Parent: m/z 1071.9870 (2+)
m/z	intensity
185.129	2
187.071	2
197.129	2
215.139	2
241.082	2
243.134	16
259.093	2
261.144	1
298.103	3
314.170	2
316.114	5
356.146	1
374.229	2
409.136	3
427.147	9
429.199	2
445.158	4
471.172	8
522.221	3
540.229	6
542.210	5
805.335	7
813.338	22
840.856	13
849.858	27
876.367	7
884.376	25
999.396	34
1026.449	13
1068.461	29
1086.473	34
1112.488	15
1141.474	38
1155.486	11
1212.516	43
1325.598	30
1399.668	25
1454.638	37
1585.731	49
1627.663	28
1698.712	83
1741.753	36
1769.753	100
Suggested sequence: EGEELGEGERPEEDAAALEL
How sure: 99%
Elemental formula: C88H139N23O39 | Mass error: -0.3 ppm | Cleavages seen: 10 of 19 | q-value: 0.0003 | Protein's organism: Homo sapiens | Measured neutral mass: 2141.959 Da | Peptide ends: one end was not made by the enzyme
Assigned peaks:
  261.144 y2
  374.229 y3
  1399.668 y13
  1585.731 y15
  187.071 b2
  316.114 b3
  445.158 b4
  1086.473 b10
  1627.663 b15
  1698.712 b16
  849.858 b16^2
  1769.753 b17
  243.134 y2-18
  298.103 b3-18
  427.147 b4-18
  540.229 b5-18
  1068.461 b10-18
  805.335 b15-18^2
  840.856 b16-18^2
  876.367 b17-18^2
  1741.753 a17
  185.129 internal AL
  241.082 internal EE-18
  259.093 internal EE
  314.170 internal ALE
  356.146 internal PEE
  429.199 internal GEEL
  471.172 internal PEED
  542.210 internal PEEDA

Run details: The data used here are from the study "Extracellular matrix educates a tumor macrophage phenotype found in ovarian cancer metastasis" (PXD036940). Organism: Homo sapiens. Recorded for this sample: clinical group: ovarian cancer metastasis; extract: ECM enrichment, urea solubilization, trypsin digest. The peptides come from proteins digested with trypsin. What were the spectra measured on? Q Exactive.